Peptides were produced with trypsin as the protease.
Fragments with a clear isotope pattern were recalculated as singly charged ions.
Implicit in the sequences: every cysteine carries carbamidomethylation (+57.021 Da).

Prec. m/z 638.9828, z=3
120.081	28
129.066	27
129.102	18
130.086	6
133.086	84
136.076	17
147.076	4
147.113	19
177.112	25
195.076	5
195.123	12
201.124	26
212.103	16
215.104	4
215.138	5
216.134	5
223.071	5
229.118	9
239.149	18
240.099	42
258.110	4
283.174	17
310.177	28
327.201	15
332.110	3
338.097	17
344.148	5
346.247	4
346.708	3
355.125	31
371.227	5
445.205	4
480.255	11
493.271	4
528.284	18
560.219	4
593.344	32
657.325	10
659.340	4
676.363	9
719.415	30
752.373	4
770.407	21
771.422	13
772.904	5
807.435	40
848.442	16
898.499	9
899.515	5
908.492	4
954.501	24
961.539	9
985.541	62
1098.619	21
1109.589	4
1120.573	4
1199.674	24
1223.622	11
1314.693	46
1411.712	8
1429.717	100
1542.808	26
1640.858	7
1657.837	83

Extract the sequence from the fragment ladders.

The precursor has m/z 638.9828 and charge 3+, which gives a neutral mass of 1913.927 Da.

y ions: C-terminus first, starting mass water plus a proton (19.018):
y1 147.113: +128.095 = K
y2 310.177: +163.064 = Y
y4 528.284: +218.107 = perhaps A + F (order unknown)
y5 657.325: +129.041 = E
y6 770.407: +113.082 = L/I
y7 898.499: +128.092 = K
y8 985.541: +87.042 = S
y9 1098.619: +113.078 = L/I
y10 1199.674: +101.055 = T
y11 1314.693: +115.019 = D
y12 1429.717: +115.024 = D
y13 1542.808: +113.091 = L/I
y14 1657.837: +115.029 = D
Gap from the last y ion to MH+: 257.10 = perhaps A + W, or C(+57.02) + P, or E + Q (order unknown)

What the steps support is [257.10 Da]DLDDTLSKLE[218.107 Da]YK; they leave the rest open. L stands for leucine or isoleucine, which have the same mass.

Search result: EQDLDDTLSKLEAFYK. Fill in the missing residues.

257.10: EQ, 257.101 by calculation
218.107: AF, 218.106 by calculation
The whole peptide comes to 1913.926 Da, against 1913.927 measured.

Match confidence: 99%
Peak identities: 147.113 is y1, 310.177 is y2, 528.284 is y4, 657.325 is y5, 770.407 is y6, 898.499 is y7, 985.541 is y8, 493.271 is y8^2, 1098.619 is y9, 1199.674 is y10, 1314.693 is y11, 1429.717 is y12, 1542.808 is y13, 1657.837 is y14, 258.110 is b2, 129.102 is y1-H2O, 130.086 is y1-NH3, 147.076 is y2-NH3^2, 1411.712 is y12-H2O, 240.099 is b2-H2O, 355.125 is b3-H2O, 201.124 is LS internal, 215.138 is TL internal, 216.134 is SK internal, 229.118 is DL internal, 332.110 is DDT internal, 344.148 is DLD internal, 371.227 is KLE internal, 120.081 is immonium F, 136.076 is immonium Y